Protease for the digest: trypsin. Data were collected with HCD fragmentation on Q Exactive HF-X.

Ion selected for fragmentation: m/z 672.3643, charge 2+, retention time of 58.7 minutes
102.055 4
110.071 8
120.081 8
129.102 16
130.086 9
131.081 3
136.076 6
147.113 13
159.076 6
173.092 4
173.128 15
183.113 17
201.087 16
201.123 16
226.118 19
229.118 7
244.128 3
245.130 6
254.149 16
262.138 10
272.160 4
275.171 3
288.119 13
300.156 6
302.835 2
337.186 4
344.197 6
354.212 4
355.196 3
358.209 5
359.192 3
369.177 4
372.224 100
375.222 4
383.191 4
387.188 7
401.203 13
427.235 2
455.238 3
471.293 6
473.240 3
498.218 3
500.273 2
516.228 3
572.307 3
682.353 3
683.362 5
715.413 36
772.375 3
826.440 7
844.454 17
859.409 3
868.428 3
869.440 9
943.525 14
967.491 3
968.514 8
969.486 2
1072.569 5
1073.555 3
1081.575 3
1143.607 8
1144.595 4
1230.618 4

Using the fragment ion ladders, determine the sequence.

The neutral mass of the precursor (m/z 672.3643, 2+) is 1342.714 Da.

The y-ion series, read from the C-terminus, with a start of 19.018 (water plus a proton):
y1 147.113: +128.095 = K
y2 275.171: +128.058 = Q
y3 372.224: +97.053 = P
y4 471.293: +99.069 = V
y6 715.413: +244.120 = possibly F + P, or L/I + M (order not shown)
y7 844.454: +129.041 = E
y8 943.525: +99.071 = V
y9 1072.569: +129.044 = E
y10 1143.607: +71.038 = A
From the final y ion to the full peptide (MH+): 200.11 = possibly L/I + S, or T + V (order not shown)

b fragments, read from the N-terminus, starting with one proton (1.007):
b2 201.123: +200.116 = possibly L/I + S, or T + V (order not shown)
b3 272.160: +71.037 = A
b4 401.203: +129.043 = E
b5 500.273: +99.070 = V

Putting the steps together: [gap 200.116]AEVE[gap 244.120]VPQK. This is not a full sequence.

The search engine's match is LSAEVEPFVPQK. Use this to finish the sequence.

Gap 200.116 -> LS (200.116)
Gap 244.120 -> PF (244.121)
Peptide mass: 1342.713 Da (calculated).

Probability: 99%
Ions assigned: immonium E 102.055, immonium F 120.081, y1-H2O 129.102, y1-NH3 130.086, SA-CO internal 131.081, y1 147.113, SA internal 159.076, AE-CO internal 173.092, a2 173.128, b2-H2O 183.113, AE internal 201.087, b2 201.123, PQ internal 226.118, EV internal 229.118, PF internal 245.130, b3-H2O 254.149, b3 272.160, y2 275.171, SAE internal 288.119, AEV internal 300.156, PFV internal 344.197, y3-H2O 354.212, y3-NH3 355.196, y6^2 358.209, y3 372.224, b4-H2O 383.191, SAEV internal 387.188, b4 401.203, y4 471.293, VEPF internal 473.240, b5 500.273, y10^2 572.307, y6 715.413, y7-H2O 826.440, y7 844.454, y8 943.525, y9 1072.569, y10 1143.607